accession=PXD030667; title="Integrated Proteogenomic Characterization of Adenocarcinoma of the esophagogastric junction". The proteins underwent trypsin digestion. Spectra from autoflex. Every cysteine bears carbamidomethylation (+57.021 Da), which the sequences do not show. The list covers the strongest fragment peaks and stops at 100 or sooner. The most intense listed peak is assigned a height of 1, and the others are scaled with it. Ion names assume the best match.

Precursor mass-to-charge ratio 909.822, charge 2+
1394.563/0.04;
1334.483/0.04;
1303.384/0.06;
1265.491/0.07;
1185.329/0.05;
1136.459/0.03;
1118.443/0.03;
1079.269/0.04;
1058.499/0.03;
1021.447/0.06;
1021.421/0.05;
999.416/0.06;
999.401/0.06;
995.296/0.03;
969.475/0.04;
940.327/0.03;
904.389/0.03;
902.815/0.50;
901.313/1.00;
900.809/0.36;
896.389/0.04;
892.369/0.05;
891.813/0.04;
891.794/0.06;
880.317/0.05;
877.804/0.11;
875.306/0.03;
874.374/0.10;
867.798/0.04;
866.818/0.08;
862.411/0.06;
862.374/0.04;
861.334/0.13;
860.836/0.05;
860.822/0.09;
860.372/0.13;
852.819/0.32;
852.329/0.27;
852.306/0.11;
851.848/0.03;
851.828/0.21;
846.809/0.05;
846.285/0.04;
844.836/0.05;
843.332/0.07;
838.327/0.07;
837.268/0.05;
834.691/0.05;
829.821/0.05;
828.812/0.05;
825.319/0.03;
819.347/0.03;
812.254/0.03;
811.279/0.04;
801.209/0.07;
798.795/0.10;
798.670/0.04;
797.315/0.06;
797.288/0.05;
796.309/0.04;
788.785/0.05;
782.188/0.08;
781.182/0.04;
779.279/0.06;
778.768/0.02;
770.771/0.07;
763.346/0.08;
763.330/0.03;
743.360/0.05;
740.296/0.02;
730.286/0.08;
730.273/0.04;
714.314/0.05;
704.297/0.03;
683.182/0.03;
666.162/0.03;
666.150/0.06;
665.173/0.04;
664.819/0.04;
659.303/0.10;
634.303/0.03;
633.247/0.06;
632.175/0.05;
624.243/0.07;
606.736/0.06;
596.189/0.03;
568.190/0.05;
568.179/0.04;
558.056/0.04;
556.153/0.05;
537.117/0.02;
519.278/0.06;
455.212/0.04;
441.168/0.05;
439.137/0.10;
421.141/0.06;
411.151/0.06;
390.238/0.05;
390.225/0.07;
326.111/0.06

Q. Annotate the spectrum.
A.
- parent-NH3²⁺, 901.31
- parent-H2O²⁺, 900.81
- y7-H2O, 874.37
- y6, 763.35
- y10, 1265.49
- y10-H2O²⁺, 624.24
- y10²⁺, 633.25
- y12-H2O²⁺, 779.28
- y4, 519.28
- y13-NH3²⁺, 837.27
- parent-H3PO4²⁺, 860.84
- b9, 1185.33
- y3, 390.24
- y8, 1021.42
- b12-H3PO4²⁺, 730.27
- y11, 1394.56
- b6-NH3, 781.18
- b5-H2O, 665.17
- b5-NH3, 666.16
- y5, 634.30
- b5, 683.18
- y9, 1136.46
- y9-H2O, 1118.44
- b4-NH3, 537.12

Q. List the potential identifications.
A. QDT[Phospho]EEDEEEDEKDK, 99%

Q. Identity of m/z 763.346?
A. m/z 763.346 is due to y6, that is, the last 6 residues (EDEKDK), charge 1+.

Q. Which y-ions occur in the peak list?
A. y3, y4, y5, y6, y8, y9, y10 and y11.

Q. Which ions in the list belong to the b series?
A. b5 and b9.